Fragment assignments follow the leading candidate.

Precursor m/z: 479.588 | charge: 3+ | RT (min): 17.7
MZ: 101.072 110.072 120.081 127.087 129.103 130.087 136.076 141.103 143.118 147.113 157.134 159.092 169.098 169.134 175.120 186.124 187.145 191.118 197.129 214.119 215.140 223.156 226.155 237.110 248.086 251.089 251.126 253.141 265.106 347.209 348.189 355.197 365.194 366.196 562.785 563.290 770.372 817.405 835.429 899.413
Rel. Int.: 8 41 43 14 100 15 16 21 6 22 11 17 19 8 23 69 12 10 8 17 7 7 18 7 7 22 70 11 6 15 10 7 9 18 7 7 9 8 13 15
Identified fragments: y1 +K 147.113; y6 770.372; y7 +E 899.413; y9++ +PK 562.785; b2 +NV 214.119; y1-H2O 129.103; y1-NH3 130.087; a2 186.124; internal PKE 355.197; F immonium 120.081; y9++ isotope 563.290
Best candidate: NVVPKETFDM(ox)IK [high]
Intensity explained: 41% | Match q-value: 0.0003 | Protein's organism: Nitrospira moscoviensis | Residues whose order the peaks leave open: N1-V2, P4-K5, T7-I11

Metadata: The sample was obtained from Nitrospira moscoviensis. Experimental condition: strain: M-1; genome: NZ_CP011801.1; material: cells; medium: NOB mineral salts medium with nitrite; setting: membrane bioreactor, steady state; extract: membrane protein fraction (DDM solubilised). enzyme=trypsin. MS/MS acquired on Q Exactive.